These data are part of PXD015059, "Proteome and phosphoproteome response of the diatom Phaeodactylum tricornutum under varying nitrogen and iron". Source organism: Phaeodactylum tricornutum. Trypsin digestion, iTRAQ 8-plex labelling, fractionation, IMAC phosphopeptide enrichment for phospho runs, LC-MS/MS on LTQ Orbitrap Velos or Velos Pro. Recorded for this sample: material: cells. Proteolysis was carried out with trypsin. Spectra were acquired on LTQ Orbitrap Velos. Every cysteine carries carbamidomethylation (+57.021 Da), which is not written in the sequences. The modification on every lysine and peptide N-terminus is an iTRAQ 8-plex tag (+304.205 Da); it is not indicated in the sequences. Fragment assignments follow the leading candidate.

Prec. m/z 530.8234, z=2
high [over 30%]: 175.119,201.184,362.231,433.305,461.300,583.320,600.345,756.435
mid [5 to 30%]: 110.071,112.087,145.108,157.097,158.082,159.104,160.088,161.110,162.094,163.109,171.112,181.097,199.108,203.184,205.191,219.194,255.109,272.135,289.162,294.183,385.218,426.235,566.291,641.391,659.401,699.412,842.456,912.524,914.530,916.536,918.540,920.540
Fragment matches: 362.231 -> b1, 175.119 -> y1, 600.345 -> y5, 461.300 -> b2, 433.305 -> a2, 583.320 -> y5-NH3, 272.135 -> y2-NH3, 199.108 -> internal-PT, 181.097 -> internal-PT-H2O, 659.401 -> b4, 426.235 -> internal-PTLN, 112.087 -> immonium R-NH3, 699.412 -> y6, 289.162 -> y2, 641.391 -> b4-H2O, 385.218 -> y3-NH3, 171.112 -> internal-PT-CO
Top candidate: GVPTLNR
Match probability: 99%
Modified residues: only the fixed ones; Calculated mass: 1059.6343 Da; Precursor mass error: -2.0 ppm; Matched intensity: 51%; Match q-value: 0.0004; Protein: Uncharacterized protein (PHATRDRAFT_49618, B7GB85); Taxon: Phaeodactylum tricornutum; Observed mass: 1059.632 Da; Residues the ladder does not order: P3-T4